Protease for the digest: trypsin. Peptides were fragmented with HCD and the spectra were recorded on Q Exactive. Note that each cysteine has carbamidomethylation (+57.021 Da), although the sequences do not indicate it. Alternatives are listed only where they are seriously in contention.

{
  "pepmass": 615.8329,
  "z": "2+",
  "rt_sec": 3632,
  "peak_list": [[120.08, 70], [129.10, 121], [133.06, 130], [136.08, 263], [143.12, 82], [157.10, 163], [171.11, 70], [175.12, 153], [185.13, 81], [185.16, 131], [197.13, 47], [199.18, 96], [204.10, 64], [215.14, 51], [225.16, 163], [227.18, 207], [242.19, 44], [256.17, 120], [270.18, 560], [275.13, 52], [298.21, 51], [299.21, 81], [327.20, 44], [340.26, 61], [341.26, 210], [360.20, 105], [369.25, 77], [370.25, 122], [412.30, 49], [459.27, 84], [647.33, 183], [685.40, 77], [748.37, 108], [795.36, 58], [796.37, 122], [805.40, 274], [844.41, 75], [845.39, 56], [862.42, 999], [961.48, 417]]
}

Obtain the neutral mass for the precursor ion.
The m/z less the proton mass (1.00728), all multiplied by 2, is 1229.651 Da.

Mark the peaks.
175.12: y1, 360.20: y3, 459.27: y4, 647.33: y6, 748.37: y7, 805.40: y8, 862.42: y9, 961.48: y10, 157.10: b2, 270.18: b3, 369.25: b4, 844.41: y9-H2O, 845.39: y9-NH3, 129.10: a2, 242.19: a3, 143.12: internal-GI-CO, 171.11: internal-GI, 327.20: internal-GIVG

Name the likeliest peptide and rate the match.
VGIVGGTGMVGQR
Conf.: firm

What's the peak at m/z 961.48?
Ion: y10. m/z: 961.48. Corresponds to the last 10 residues (VGGTGMVGQR), charge 1+.

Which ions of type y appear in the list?
y1, y3, y4, y6, y7, y8, y9 and y10.

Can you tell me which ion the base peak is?
Assignment for m/z 862.42: y9, i.e. the last 9 residues (GGTGMVGQR), charge 1+.

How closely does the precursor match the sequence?
Error in ppm: -3.1 (calculated m/z 615.8348).